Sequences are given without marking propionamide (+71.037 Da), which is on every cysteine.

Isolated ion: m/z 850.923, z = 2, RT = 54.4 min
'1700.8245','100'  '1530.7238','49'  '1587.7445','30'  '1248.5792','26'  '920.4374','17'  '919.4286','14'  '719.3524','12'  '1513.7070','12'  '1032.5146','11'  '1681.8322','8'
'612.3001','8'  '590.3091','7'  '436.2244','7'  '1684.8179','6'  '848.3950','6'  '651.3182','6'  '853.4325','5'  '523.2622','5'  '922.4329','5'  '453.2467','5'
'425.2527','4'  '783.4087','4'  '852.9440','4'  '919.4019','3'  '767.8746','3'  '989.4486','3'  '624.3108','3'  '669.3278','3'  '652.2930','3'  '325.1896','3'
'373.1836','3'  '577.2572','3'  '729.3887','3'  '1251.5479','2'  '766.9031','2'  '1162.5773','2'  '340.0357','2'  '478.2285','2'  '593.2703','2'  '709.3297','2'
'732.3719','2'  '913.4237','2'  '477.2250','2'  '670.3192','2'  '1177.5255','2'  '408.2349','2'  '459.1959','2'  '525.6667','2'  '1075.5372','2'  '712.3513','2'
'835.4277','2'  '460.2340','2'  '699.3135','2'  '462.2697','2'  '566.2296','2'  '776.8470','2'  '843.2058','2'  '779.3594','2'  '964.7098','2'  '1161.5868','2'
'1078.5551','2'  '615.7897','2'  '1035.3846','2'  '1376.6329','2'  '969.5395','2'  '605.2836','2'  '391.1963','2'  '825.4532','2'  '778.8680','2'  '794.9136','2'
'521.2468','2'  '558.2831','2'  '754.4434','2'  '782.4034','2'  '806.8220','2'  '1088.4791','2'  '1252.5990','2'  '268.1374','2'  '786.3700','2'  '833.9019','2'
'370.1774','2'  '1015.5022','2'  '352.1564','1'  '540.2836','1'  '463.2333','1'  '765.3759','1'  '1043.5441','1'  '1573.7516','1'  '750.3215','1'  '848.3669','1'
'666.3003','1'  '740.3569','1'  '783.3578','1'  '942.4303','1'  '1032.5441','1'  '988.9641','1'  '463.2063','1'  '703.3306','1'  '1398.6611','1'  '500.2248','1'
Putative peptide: LGPGQSEIAEELCQR
Probability correct: 0.99
Elemental formula: C70H117N21O26S; Calculated monoisotopic mass: 1699.8199 Da; Explained intensity: 63%; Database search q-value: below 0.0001; Species: Homo sapiens; Measured neutral mass: 1699.831 Da; Residues whose order the peaks leave open: P3-G4, Q14-R15
Ion assignments: 477.23: y3; 590.31: y4; 719.35: y5; 848.40: y6; 919.43: y7; 1032.51: y8; 1248.58: y10; 1530.72: y13; 1587.74: y14; 325.19: b4; 453.25: b5; 540.28: b6; 669.33: b7; 782.40: b8; 1398.66: b13; 615.79: y10-18^2; 1513.71: y13-17; 436.22: b5-17; 651.32: b7-18; 652.29: b7-17; 765.38: b8-17; 835.43: b9-18; 425.25: a5; 1700.82: prec; 612.30: internal PGQSEI

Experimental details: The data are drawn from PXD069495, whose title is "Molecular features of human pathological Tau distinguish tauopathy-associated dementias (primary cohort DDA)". Sampled organism(s): Homo sapiens. The digestion used trypsin. Note that the instrument was timsTOF Pro.